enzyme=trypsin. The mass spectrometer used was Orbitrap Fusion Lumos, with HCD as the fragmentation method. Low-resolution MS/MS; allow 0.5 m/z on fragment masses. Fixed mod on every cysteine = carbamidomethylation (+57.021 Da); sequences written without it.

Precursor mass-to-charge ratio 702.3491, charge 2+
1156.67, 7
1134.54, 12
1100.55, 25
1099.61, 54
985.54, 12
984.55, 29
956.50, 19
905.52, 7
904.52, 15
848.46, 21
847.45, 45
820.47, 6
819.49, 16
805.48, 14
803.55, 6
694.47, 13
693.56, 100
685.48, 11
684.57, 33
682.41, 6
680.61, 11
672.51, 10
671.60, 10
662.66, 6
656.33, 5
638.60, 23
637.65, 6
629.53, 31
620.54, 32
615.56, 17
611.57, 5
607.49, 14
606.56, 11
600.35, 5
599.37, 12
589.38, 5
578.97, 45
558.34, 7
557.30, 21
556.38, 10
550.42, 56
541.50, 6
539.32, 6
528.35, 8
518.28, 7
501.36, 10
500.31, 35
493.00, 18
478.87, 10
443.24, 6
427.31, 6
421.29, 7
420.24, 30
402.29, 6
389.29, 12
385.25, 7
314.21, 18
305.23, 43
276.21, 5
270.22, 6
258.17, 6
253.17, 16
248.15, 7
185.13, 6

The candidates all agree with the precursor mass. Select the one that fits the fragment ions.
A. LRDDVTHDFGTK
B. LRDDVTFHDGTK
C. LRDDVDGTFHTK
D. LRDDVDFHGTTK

The answer is LRDDVTFHDGTK, option B. Matched b and y ion counts: 14 for A, 19 for B, 11 for C and 12 for D.

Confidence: 99%
Peak annotations: 248.15 y2, 253.17 b2-NH3, 270.22 b2, 305.23 y3, 385.25 b3, 402.29 y4-H2O, 420.24 y4, 421.29 y4 13C, 493.00 b8^2, 500.31 b4, 501.36 b4 13C, 539.32 y5-H2O, 550.42 b9^2, 557.30 y5, 558.34 y5 13C, 578.97 b10^2, 599.37 b5, 600.35 b5 13C, 629.53 b11^2, 682.41 b6-H2O, 693.56 precursor-H2O^2, 805.48 y7, 819.49 a7, 847.45 b7, 848.46 b7 13C, 904.52 y8, 905.52 y8 13C, 956.50 a8, 984.55 b8, 985.54 b8 13C, 1099.61 b9, 1100.55 b9 13C, 1134.54 y10, 1156.67 b10